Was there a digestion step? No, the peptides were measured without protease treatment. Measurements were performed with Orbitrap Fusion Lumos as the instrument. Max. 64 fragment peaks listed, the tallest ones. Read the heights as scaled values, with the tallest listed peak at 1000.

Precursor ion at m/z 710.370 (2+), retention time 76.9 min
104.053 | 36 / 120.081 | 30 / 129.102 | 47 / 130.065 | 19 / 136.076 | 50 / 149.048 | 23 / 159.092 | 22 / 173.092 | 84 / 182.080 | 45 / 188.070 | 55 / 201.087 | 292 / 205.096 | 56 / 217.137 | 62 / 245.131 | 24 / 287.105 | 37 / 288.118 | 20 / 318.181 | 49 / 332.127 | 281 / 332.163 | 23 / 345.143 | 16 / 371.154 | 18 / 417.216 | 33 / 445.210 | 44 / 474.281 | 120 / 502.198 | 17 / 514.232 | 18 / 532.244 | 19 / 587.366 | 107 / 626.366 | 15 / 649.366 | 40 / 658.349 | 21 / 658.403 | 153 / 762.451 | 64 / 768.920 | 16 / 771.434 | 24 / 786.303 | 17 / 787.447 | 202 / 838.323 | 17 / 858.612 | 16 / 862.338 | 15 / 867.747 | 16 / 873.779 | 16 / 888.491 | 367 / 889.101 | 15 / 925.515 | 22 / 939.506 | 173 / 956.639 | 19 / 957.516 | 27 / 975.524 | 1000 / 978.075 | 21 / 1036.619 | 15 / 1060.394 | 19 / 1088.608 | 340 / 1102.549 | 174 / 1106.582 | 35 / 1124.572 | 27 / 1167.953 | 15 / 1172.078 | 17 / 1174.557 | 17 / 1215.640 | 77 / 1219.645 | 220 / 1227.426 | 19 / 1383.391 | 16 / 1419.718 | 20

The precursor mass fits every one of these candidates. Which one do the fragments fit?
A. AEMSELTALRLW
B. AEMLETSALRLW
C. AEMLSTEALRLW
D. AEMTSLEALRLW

AEMLSTEALRLW (C). b and y ions with a match: 11 for A, 13 for B, 16 for C and 12 for D.

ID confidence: firm, 99%
Ion assignments:
104.05: M immonium
159.09: W immonium
173.09: a(2)
201.09: b(2)
205.10: y(1)
217.14: internal ML-CO
245.13: internal ML
318.18: y(2)
332.13: b(3)
332.16: internal MLS
417.22: a(4)
445.21: b(4)
474.28: y(3)
514.23: b(5)-H2O
532.24: b(5)
587.37: y(4)
658.40: y(5)
787.45: y(6)
888.49: y(7)
957.52: y(8)-H2O
975.52: y(8)
1088.61: y(9)
1102.55: b(10)
1215.64: b(11)
1219.65: y(10)
1419.72: parent